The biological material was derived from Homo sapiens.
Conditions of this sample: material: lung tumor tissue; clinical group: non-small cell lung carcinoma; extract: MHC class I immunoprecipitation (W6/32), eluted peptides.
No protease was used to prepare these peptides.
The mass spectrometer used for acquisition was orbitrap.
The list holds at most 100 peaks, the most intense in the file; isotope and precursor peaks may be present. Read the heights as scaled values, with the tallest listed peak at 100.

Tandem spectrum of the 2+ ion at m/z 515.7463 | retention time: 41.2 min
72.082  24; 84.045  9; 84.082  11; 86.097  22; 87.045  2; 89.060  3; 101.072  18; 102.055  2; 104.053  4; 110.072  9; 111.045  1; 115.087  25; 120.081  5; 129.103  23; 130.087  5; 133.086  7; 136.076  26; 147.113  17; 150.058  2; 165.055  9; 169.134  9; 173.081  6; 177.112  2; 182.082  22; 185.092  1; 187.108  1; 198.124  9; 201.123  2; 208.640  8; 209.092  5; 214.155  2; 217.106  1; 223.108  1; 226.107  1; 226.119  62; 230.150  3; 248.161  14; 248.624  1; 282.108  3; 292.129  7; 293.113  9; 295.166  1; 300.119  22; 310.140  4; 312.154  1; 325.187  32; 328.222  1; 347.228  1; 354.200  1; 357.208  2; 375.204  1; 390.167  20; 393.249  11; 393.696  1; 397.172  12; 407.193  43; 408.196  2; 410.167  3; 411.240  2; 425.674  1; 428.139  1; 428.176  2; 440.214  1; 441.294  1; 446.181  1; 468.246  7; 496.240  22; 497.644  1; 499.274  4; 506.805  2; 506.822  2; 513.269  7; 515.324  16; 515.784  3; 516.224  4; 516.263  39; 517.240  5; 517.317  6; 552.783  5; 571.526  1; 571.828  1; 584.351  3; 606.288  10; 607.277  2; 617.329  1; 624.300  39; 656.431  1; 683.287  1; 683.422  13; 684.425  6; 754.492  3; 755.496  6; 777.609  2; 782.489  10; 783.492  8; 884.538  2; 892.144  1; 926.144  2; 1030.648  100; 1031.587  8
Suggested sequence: PSDPVQPQY (99%)
Chemical formula: C46H67N11O16
Error: +1.3 ppm
Share of listed intensity explained: 38%
Bond coverage: 7 of 8
Protein match: Solute carrier family 12 member 9 (SLC12A9, Q9BXP2)
Measured neutral mass: 1029.478 Da
Order not shown by the fragments: P1-S2
Fragment matches:
imm. V	72.082
imm. Q-NH3	84.045
imm. Q	101.072
imm. Y	136.076
y1+	182.082
b2+	185.092
b3-H2O+	282.108
y2-H2O+	292.129
y2-NH3+	293.113
b3+	300.119
y2+	310.140
internal DPV	312.154
internal PVQ	325.187
y3-NH3+	390.167
b4+	397.172
y3+	407.193
y3+ isotope	408.196
internal DPVQ	440.214
a5+	468.246
b5+	496.240
y4-H2O+	517.240
b6-H2O+	606.288
b6-NH3+	607.277
b6+	624.300
Likely co-fragmented peptide: GRILSGVVTK [z=2] - y1+ 147.113, y2+ 248.161, y3+ 347.228, b6+ 584.351, b7+ 683.422, b8+ 782.489